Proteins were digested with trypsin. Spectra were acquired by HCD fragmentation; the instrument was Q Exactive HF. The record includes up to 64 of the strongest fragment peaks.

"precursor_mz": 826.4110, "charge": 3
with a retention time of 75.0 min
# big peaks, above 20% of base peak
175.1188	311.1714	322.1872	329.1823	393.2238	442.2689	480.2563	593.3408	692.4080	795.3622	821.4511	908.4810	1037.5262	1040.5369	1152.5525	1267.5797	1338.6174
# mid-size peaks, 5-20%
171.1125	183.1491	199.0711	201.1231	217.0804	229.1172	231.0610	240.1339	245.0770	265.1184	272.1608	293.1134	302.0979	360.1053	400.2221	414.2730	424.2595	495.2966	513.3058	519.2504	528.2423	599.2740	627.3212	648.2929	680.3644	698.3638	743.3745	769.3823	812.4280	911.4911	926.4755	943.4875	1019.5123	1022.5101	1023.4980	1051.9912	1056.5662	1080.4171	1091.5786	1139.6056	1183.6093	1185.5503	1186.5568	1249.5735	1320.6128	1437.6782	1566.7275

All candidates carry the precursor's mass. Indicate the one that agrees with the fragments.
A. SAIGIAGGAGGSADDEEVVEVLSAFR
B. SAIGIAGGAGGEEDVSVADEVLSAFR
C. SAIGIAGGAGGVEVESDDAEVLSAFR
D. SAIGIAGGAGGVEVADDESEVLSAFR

D - SAIGIAGGAGGVEVADDESEVLSAFR. Matching b and y ions: 12 for A, 13 for B, 18 for C and 22 for D.

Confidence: firm
Assigned peaks:
171.1125  internal IG
175.1188  y1
199.0711  internal ES-H2O
201.1231  internal LS
217.0804  internal ES
229.1172  internal VE
231.0610  internal DD
245.0770  internal DE
272.1608  b3
302.0979  internal ADD
311.1714  b4-H2O
322.1872  y2
329.1823  b4
360.1053  internal DDE
393.2238  y3
414.2730  a5
424.2595  b5-H2O
442.2689  b5
480.2563  y4
495.2966  b6-H2O
513.3058  b6
593.3408  y5
692.4080  y6
812.4280  b11
821.4511  y7
908.4810  y8
911.4911  b12
1019.5123  y9-H2O
1037.5262  y9
1040.5369  b13
1139.6056  b14
1152.5525  y10
1249.5735  y11-H2O
1267.5797  y11
1320.6128  y12-H2O
1338.6174  y12
1437.6782  y13
1566.7275  y14